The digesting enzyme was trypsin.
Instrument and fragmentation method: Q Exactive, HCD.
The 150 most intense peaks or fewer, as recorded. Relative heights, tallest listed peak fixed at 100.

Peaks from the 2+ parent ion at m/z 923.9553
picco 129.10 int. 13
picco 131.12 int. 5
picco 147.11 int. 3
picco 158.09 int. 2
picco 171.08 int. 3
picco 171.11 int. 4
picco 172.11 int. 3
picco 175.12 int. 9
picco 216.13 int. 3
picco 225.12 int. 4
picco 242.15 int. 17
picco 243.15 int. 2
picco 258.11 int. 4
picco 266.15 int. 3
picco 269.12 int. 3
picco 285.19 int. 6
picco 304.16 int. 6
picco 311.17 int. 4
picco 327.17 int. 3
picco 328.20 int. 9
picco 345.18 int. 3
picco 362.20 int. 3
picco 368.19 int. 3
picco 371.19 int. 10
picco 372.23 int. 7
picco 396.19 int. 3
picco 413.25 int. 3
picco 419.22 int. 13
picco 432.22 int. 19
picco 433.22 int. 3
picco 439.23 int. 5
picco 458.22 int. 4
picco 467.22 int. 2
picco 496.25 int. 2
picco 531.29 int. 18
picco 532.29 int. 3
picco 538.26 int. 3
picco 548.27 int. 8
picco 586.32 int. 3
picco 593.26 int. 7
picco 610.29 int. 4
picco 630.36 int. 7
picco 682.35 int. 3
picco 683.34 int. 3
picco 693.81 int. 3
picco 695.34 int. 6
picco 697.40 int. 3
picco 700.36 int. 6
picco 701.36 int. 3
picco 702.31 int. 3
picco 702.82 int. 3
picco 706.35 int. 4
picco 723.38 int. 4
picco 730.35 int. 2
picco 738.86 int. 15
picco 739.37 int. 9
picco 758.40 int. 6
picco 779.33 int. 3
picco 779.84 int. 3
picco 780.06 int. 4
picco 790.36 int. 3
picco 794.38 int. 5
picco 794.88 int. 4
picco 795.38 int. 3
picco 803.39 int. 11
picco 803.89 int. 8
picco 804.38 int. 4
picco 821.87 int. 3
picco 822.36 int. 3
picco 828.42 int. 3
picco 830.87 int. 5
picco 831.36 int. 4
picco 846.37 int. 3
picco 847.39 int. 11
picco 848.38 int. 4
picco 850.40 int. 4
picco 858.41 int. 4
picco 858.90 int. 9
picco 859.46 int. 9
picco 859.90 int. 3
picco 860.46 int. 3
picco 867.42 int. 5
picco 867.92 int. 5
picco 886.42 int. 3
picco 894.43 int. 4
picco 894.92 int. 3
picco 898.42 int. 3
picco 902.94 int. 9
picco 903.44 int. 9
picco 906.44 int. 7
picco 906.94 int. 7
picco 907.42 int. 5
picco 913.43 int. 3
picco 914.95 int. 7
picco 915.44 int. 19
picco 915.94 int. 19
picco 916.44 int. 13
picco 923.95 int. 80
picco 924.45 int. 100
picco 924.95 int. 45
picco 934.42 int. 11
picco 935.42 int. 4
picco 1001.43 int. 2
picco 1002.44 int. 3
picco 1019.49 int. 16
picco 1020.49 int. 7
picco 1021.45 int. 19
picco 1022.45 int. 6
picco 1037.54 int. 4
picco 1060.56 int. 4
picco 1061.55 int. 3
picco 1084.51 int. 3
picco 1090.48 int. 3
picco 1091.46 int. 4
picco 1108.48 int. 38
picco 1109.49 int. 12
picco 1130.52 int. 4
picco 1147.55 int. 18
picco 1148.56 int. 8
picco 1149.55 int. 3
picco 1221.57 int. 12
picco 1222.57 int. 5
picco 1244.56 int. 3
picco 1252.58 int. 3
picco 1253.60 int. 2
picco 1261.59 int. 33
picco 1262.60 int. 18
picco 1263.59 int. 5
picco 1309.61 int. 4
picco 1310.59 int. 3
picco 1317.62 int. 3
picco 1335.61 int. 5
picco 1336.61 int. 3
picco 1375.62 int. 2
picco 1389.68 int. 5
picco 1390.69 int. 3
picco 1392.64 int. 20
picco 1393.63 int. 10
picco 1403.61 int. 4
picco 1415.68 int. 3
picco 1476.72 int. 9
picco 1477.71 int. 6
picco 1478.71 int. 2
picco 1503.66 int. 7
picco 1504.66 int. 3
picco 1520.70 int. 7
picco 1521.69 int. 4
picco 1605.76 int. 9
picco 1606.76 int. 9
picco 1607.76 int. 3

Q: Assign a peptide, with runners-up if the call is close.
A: IQESKNQC(+57.02)TQVVQER
Confidence: 99%
Competing matches: none

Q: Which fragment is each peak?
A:
158.09 → y1-NH3
175.12 → y1
216.13 → int. SK
225.12 → b2-NH3
242.15 → b2
258.11 → int. QE
304.16 → y2
327.17 → int. ESK-H2O
345.18 → int. ESK
371.19 → b3
432.22 → y3
433.22 → y3 13C
458.22 → b4
531.29 → y4
532.29 → y4 13C
586.32 → b5
630.36 → y5
682.35 → b6-H2O
683.34 → b6-NH3
695.34 → y11++
700.36 → b6
701.36 → b6 13C
730.35 → y12-NH3++
738.86 → y12++
739.37 → y12++ 13C
794.38 → y13-H2O++
794.88 → y13-NH3++
795.38 → y13-NH3++ 13C
803.39 → y13++
803.89 → y13++ 13C
828.42 → b7
858.41 → y14-H2O++
858.90 → y14-NH3++
859.46 → y7
860.46 → y7 13C
867.42 → y14++
867.92 → y14++ 13C
914.95 → prec-H2O++
915.44 → prec-NH3++
915.94 → prec-NH3++ 13C
916.44 → prec-NH3++ 13C2
923.95 → prec++
924.45 → prec++ 13C
924.95 → prec++ 13C2
1019.49 → y8
1020.49 → y8 13C
1130.52 → y9-NH3
1147.55 → y9
1148.56 → y9 13C
1149.55 → y9 13C2
1244.56 → y10-NH3
1261.59 → y10
1262.60 → y10 13C
1263.59 → y10 13C2
1389.68 → y11
1390.69 → y11 13C
1415.68 → b12
1476.72 → y12
1477.71 → y12 13C
1478.71 → y12 13C2
1605.76 → y13
1606.76 → y13 13C
1607.76 → y13 13C2

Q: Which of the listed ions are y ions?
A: y1, y2, y3, y4, y5, y7, y8, y9, y10, y11, y12, y13 and y14.

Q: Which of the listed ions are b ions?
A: b2, b3, b4, b5, b6, b7 and b12.

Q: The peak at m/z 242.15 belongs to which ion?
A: The peak at m/z 242.15 comes from b2, that is, the first 2 residues (IQ), charge 1+.

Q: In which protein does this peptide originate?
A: Desmoplakin (DSP, P15924), residues 1798 to 1812.